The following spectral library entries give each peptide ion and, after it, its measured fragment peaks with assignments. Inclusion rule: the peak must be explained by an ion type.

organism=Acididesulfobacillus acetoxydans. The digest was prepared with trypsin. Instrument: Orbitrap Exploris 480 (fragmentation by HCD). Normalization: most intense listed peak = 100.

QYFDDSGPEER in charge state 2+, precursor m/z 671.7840
101.071 13 a1
120.081 89 Imm-F
136.076 12 Imm-Y
175.120 21 y1
231.063 3 internal DD
235.109 5 internal FD-CO
263.104 18 internal FD
264.136 47 a2
274.120 21 b2-H2O
275.104 4 b2-NH3
292.130 15 b2
304.163 19 y2
378.131 13 internal FDD
421.189 6 b3-H2O
422.176 7 b3-NH3
439.198 5 b3
513.232 3 y4-NH3
530.257 25 y4
536.211 10 b4-H2O
587.280 49 y5
651.245 19 b5-H2O
662.778 100 precursor-H2O²⁺
663.270 49 precursor-NH3²⁺
674.313 79 y6
771.328 6 y7-H2O
772.314 4 y7-NH3
789.341 59 y7
886.349 6 y8-H2O
904.368 81 y8
1021.393 3 b9-H2O
1033.425 4 y9-H2O
1051.437 99 y9
1214.502 9 y10
Confidence: 99%